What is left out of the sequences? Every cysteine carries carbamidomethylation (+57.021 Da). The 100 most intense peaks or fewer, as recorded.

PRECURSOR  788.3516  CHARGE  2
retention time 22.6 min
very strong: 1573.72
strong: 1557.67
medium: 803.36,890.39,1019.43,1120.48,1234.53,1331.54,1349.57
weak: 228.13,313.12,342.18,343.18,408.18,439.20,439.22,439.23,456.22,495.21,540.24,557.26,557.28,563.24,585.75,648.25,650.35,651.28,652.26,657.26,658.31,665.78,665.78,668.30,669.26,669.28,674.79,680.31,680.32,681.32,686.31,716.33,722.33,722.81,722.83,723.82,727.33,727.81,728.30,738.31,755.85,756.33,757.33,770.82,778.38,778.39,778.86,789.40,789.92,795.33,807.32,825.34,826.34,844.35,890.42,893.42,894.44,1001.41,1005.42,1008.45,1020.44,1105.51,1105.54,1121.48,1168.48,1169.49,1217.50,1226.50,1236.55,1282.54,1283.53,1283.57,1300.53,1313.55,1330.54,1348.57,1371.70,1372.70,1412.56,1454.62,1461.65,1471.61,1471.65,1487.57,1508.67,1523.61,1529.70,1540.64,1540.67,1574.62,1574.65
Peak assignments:
- 439.22: y3
- 716.33: y5
- 803.36: y6
- 890.39: y7
- 1019.43: y8
- 1120.48: y9
- 1234.53: y10
- 1348.57: y11
- 674.79: y11(2+)
- 1461.65: y12
- 228.13: b2
- 342.18: b3
- 456.22: b4
- 557.26: b5
- 686.31: b6
- 1300.53: b11
- 1001.41: y8-H2O
- 1217.50: y10-NH3
- 1330.54: y11-H2O
- 1331.54: y11-NH3
- 665.78: y11-H2O(2+)
- 722.81: y12-NH3(2+)
- 540.24: b5-NH3
- 668.30: b6-H2O
- 669.28: b6-NH3
- 1005.42: b9-H2O
- 1282.54: b11-H2O
- 1412.56: b12-NH3
- 658.31: a6
- 1121.48: y9 13C
- 1283.53: b11-H2O 13C
Top candidate: NLNNTESSYNYEK, probability 0.99
Formula: C66H98N18O27
Precursor mass error: +2.4 ppm
Explained intensity: 28%
Protein match: DUF4919 domain-containing protein (D1632_02610, A0A3M7LFJ0)
Order not shown by the fragments: Y9-N10, E12-K13

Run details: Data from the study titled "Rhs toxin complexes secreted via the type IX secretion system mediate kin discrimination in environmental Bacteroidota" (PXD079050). The biological material was derived from Chryseobacterium nematophagum. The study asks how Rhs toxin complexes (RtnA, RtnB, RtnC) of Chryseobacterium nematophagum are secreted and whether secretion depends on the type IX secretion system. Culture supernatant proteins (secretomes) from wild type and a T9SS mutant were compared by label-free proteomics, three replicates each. Experimental condition: material: culture supernatant (secreted proteins); genotype: wild type; time: overnight culture; extract: TCA precipitation. Proteins were subjected to digestion with trypsin. Measurements were performed with timsTOF HT as the instrument.